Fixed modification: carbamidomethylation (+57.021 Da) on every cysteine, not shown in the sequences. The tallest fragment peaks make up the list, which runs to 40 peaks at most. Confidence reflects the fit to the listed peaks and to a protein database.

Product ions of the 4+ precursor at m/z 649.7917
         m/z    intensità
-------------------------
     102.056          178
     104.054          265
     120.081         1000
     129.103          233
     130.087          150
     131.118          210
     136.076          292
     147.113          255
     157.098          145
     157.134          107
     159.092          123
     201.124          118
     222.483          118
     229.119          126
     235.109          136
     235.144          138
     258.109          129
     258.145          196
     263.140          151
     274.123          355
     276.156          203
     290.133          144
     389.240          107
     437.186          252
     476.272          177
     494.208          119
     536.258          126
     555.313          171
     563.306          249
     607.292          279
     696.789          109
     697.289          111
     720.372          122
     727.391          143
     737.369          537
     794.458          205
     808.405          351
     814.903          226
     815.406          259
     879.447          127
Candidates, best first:
* LCYVALDFEQEM[Oxidation]AMAASSSSLEK, 0.45
* LCYVALDFEQEMAM[Oxidation]AASSSSLEK, 0.40
Positional isomers that this scan does not fully resolve.
Protein match: POTE ankyrin domain family member I (POTEI, P0CG38); Protein positions: 916-938
Peaks accounted for for the leading candidate: immonium F (120.08), y7 (737.37), b2 (274.12), y8 (808.41), immonium Y (136.08), b5 (607.29), immonium M (104.05), y1 (147.11), b3 (437.19), y5 (563.31), y1-H2O (129.10), y2 (276.16), y2-H2O (258.15), immonium E (102.06), y4 (476.27), int(YV) (263.14), y1-NH3 (130.09), int(YV-CO) (235.14), int(EQ) (258.11), y9 (879.45), b4 (536.26), int(LD) (229.12), b6 (720.37), int(CYVA) (494.21), int(SL) (201.12), y3 (389.24)

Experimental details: The sample was sourced from Homo sapiens. Recorded for this sample: material: kidney tissue; method: LC-MS/MS, Q Exactive HF. Proteins were cut into peptides with trypsin. MS/MS fragmentation: HCD.